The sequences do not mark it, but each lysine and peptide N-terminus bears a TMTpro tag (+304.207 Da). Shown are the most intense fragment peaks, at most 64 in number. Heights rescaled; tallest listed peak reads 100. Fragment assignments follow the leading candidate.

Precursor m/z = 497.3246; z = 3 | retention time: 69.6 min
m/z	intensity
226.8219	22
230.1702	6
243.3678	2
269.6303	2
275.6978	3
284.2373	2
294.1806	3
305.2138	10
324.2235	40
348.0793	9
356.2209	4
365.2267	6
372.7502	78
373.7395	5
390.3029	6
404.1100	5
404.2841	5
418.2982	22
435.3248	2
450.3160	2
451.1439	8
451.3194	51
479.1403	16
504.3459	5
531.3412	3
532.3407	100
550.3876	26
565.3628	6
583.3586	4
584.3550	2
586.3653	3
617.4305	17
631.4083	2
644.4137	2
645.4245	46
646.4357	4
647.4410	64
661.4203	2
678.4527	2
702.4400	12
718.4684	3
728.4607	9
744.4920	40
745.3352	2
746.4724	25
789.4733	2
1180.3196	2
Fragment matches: y1 +K (451.32); y2 +V (550.39); y2^2 (275.70); y3 +P (647.44); y3^2 (324.22); y4 +P (744.49); y4^2 (372.75); b1 +L (418.30); b2 +N (532.34); b3 +I (645.42); b4 +T (746.47); b4-H2O (728.46); a1 (390.30); a2 (504.35); a3 (617.43); int(PPV) (294.18); tag ion (305.21)
Call: LNITPPVK
Estimated probability: 99%
Next best: -
Error: -0.4 ppm; Matched intensity: 79%; Backbone bonds with an ion: 7 of 7; Protein: Cell morphology protein (Bd2392, Q6MKJ6); Protein positions: 220-227; Protein's organism: Bdellovibrio bacteriovorus; Precursor neutral mass: 1488.952 Da; Residues whose order the peaks leave open: none

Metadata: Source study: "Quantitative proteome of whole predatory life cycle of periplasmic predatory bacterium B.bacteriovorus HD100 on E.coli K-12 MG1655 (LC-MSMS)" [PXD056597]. The sample originates from Bdellovibrio bacteriovorus HD100. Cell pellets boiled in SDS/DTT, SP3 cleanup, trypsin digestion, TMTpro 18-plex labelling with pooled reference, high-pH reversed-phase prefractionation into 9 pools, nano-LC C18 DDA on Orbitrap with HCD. Experimental condition: strain: HD100 and K-12 MG1655; material: cell pellet; genotype: wild type; medium: Ca/HEPES buffer. The proteins had been digested by trypsin. Tandem mass spectra were obtained on Orbitrap Fusion Lumos.